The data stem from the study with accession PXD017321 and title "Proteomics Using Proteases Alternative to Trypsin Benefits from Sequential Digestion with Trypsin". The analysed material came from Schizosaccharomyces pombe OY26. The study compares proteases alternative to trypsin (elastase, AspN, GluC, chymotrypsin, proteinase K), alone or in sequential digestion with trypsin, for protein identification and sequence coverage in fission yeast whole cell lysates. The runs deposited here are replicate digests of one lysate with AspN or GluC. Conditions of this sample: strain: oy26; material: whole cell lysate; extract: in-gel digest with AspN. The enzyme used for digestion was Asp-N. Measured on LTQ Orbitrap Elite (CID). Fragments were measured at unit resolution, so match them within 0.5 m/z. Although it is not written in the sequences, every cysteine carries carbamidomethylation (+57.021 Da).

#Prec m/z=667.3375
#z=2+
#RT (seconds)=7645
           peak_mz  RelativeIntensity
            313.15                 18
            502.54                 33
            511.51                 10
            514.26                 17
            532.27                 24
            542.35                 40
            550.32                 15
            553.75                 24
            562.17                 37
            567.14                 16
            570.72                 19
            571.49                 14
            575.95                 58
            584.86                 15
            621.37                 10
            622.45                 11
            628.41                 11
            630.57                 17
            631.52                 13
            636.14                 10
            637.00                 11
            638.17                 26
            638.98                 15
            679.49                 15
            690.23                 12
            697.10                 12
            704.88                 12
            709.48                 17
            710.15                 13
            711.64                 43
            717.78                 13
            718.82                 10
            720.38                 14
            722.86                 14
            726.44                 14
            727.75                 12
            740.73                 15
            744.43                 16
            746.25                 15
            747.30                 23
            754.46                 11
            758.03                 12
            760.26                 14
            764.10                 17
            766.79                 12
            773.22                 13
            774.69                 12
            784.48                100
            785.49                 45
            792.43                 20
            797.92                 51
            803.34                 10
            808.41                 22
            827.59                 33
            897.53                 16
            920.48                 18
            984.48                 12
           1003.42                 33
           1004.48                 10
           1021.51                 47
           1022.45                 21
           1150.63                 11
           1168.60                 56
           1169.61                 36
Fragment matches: 313.15 y2 +FF, 542.35 y4 +KT, 784.48 y6 +IE, 897.53 y7 +L, 984.48 y8 +S, 550.32 b5, 792.43 b7 +IE, 920.48 b8 +K, 1021.51 b9 +T, 1168.60 b10 +F, 532.27 b5-H2O, 1003.42 b9-H2O, 1150.63 b10-H2O, 785.49 y6 iso1, 1022.45 b9 iso1, 1169.61 b10 iso1
Interpretation: DSFSLIEKTFF (prob. 0.98)
Modifications: none; Error: +0.2 ppm; Bonds covered: 7 of 10; Neutral mass: 1332.660 Da; Order not fixed by the main ion series: D1-F3, I6-E7